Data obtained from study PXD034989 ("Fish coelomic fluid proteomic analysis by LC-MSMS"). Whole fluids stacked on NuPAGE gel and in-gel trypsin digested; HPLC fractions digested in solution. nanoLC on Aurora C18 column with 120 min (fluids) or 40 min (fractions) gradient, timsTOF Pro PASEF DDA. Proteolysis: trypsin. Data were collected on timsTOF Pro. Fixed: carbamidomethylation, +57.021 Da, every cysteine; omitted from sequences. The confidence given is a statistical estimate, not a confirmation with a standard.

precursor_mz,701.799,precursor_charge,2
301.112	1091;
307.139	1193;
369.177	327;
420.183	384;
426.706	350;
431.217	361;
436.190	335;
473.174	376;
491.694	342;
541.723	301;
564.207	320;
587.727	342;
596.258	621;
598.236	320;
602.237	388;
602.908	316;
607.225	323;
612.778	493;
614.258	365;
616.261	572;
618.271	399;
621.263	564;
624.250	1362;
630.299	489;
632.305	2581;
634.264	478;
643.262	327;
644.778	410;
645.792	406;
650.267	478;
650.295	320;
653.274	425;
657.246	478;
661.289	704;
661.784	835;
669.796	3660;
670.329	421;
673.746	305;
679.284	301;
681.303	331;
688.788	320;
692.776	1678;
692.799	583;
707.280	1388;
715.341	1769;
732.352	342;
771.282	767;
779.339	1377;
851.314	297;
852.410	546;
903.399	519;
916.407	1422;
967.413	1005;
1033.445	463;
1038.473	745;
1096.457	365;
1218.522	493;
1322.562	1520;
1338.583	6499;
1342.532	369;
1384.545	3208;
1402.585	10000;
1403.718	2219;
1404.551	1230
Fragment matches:
301.11: b3
307.14: y2
436.19: y3
596.26: a5
607.23: b5-NH3
612.78: y10-CH4SO++
616.26: y9++
624.25: b5
632.31: y5
644.78: y10++
669.80: p-CH4SO++
692.80: p-H2O++
715.34: y6-CH4SO
771.28: b6
779.34: y6
851.31: b7-NH3
916.41: y7
967.41: b8
1038.47: y8-CH4SO
1096.46: b9
1402.59: p
Leading candidate: NGEWHM(ox)PVECK
Posterior probability: 0.99
Mods: oxidation on M6
Chemical formula: C59H87N17O19S2
Theoretical neutral mass: 1401.5806 Da
Explained intensity: 49%
Bonds covered: 8 of 10
Order taken from the database: P7-V8, C10-K11